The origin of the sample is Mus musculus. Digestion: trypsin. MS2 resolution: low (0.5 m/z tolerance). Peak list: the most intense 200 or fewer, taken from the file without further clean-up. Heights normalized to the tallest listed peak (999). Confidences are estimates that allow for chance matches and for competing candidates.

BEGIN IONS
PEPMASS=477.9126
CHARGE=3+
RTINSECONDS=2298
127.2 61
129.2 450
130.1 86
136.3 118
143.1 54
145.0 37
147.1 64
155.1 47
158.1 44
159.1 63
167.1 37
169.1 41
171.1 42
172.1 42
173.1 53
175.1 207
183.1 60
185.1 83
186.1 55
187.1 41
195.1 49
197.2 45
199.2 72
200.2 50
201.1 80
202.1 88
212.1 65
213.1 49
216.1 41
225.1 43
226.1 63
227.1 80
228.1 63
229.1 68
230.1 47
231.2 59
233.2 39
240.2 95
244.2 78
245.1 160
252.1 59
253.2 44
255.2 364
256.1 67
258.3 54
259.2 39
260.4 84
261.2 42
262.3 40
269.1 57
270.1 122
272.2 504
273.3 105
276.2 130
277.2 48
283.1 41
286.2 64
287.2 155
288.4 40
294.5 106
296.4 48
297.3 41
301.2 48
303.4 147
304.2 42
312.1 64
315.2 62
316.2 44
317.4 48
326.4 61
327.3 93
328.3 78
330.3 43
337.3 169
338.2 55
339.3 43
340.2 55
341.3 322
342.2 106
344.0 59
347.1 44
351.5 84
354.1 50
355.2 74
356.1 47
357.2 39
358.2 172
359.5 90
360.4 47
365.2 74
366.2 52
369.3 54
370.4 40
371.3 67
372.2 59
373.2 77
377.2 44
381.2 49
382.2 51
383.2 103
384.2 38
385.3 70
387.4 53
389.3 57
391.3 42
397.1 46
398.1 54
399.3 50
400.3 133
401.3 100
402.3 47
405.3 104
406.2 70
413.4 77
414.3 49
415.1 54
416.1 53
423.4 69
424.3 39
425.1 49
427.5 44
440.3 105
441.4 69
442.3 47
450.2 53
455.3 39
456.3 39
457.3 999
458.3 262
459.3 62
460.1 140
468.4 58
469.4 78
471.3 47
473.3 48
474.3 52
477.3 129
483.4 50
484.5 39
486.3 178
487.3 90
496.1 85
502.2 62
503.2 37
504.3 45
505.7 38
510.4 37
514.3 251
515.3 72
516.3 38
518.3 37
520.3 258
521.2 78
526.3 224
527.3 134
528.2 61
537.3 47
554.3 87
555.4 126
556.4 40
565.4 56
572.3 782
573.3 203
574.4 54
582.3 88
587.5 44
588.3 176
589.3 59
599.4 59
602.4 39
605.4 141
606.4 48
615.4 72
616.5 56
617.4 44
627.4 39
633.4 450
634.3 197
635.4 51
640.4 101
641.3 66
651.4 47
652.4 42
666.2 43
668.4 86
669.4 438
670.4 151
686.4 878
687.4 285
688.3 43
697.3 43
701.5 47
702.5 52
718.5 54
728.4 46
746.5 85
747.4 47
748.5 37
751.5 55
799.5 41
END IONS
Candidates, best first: {"FKEDLLNN[Deamidated]GQPR": "95%"}
Mods: deamidation on N8
Elemental formula: C62H98N18O21
Calculated mass: 1430.7154 Da
Precursor mass error: +0.4 ppm
Bond coverage: 10 of 11
Observed mass: 1430.716 Da
Residues the ladder does not order: F1-K2
Ion assignments: {"175.1": "y1+", "272.2": "y2+", "400.3": "y3+", "457.3": "y4+", "572.3": "y5+", "686.4": "y6+", "799.5": "y7+", "514.3": "y9++", "276.2": "b2+", "405.3": "b3+", "520.3": "b4+", "633.4": "b5+", "746.5": "b6+", "255.2": "y2-NH3+", "383.2": "y3-NH3+", "554.3": "y5-H2O+", "605.4": "a5+", "384.2": "y3-NH3+ M+1", "458.3": "y4+ M+1", "521.2": "b4+ M+1", "573.3": "y5+ M+1", "634.3": "b5+ M+1", "687.4": "y6+ M+1", "747.4": "b6+ M+1"}